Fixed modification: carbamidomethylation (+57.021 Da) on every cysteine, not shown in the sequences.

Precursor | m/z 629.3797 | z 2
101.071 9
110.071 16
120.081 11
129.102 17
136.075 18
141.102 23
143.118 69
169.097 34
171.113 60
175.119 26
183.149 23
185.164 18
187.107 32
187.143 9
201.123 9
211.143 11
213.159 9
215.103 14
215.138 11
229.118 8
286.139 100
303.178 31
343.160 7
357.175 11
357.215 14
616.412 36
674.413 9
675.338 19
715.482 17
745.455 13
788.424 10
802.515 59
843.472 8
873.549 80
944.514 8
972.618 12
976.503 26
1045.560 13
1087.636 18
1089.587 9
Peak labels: y5 (616.412), y6 (715.482), y7 (802.515), y8 (873.549), y9 (972.618), y10 (1087.636), b2 (171.113), b3 (286.139), y1-H2O (129.102), a2 (143.118), internal SV-H2O (169.097), internal VL-CO (185.164), internal SV (187.107), internal VT (201.123), internal VL (213.159), internal DV (215.103), internal LD (229.118), internal VASV (357.215)
Best candidate: GLDVASVTVLRK
Estimated probability: 99%
Other possibilities: none found
Monoisotopic mass: 1256.7452 Da; Error: -0.3 ppm; Protein: Large ribosomal subunit protein uL10 (rplJ, Q7WRE1); Location: 32-43; Organism: Bordetella bronchiseptica

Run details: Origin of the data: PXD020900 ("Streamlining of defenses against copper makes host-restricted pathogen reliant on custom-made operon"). The sample was taken from Bordetella bronchiseptica. Conditions of this sample: material: cells; medium: Stainer-Scholte medium. The proteins had been digested by trypsin. Instrument = Q Exactive.